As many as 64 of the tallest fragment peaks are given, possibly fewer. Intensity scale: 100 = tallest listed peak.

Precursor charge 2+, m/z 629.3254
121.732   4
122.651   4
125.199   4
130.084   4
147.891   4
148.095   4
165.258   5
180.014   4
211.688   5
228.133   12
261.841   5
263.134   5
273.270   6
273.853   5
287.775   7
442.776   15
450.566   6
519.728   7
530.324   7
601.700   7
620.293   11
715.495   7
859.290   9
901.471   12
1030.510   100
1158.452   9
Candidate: VQEQDQEILR
Assignment confidence: 90%
Mods: none
Theoretical neutral mass: 1256.6361 Da
Precursor error: +0.1 ppm
Precursor neutral mass: 1256.636 Da
Order taken from the database: V1-Q2, Q4-Q6, E7-R10
What each peak is: 228.133 b2 | 530.324 y4 | 901.471 y7 | 1030.510 y8

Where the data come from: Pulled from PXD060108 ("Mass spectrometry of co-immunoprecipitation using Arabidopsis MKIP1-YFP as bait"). Sampled organism(s): Arabidopsis thaliana. Protease for the digest: trypsin. The experiment used Q Exactive as its mass spectrometer. Fragment m/z values are singly charged equivalents where a charge could be assigned, and as recorded otherwise.